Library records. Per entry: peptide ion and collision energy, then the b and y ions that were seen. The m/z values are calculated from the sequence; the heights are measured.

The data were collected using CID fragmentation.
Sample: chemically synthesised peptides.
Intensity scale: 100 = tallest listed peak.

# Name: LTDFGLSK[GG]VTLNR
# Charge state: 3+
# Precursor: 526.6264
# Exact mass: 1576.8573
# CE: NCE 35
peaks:
x=175.119 h=3 assignment=y1
x=215.139 h=19 assignment=b2
x=252.150 h=2 assignment=y4 2+
x=289.162 h=10 assignment=y2
x=301.685 h=4 assignment=y5 2+
x=330.166 h=7 assignment=b3
x=402.246 h=18 assignment=y3
x=422.754 h=10 assignment=y6 2+
x=466.270 h=26 assignment=y7 2+
x=477.234 h=4 assignment=b4
x=488.759 h=12 assignment=b8 2+
x=503.294 h=58 assignment=y4
x=534.256 h=4 assignment=b5
x=538.293 h=4 assignment=b9 2+
x=551.322 h=13 assignment=y9 2+
x=588.817 h=2 assignment=b10 2+
x=602.362 h=26 assignment=y5
x=624.857 h=14 assignment=y10 2+
x=645.359 h=2 assignment=b11 2+
x=647.340 h=15 assignment=b6
x=682.370 h=100 assignment=y11 2+
x=732.894 h=63 assignment=y12 2+
x=734.372 h=2 assignment=b7
x=844.500 h=1 assignment=y6
x=931.532 h=3 assignment=y7
x=976.510 h=2 assignment=b8
x=1075.578 h=2 assignment=b9

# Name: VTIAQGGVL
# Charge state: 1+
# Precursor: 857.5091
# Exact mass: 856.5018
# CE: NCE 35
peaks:
x=314.207 h=1 assignment=b3
x=385.245 h=4 assignment=b4
x=473.272 h=12 assignment=y5
x=513.303 h=10 assignment=b5
x=544.309 h=18 assignment=y6
x=570.325 h=5 assignment=b6
x=627.346 h=8 assignment=b7
x=657.393 h=9 assignment=y7
x=726.414 h=100 assignment=b8

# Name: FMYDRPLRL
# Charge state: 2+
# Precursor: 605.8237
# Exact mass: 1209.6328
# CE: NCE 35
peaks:
x=279.116 h=12 assignment=b2
x=288.203 h=3 assignment=y2
x=327.724 h=100 assignment=y5 2+
x=385.238 h=12 assignment=y6 2+
x=401.287 h=3 assignment=y3
x=442.180 h=2 assignment=b3
x=466.769 h=5 assignment=y7 2+
x=498.340 h=39 assignment=y4
x=532.289 h=6 assignment=y8 2+
x=540.276 h=51 assignment=b8 2+
x=557.206 h=9 assignment=b4
x=654.441 h=7 assignment=y5
x=713.308 h=17 assignment=b5
x=923.444 h=9 assignment=b7
x=932.531 h=2 assignment=y7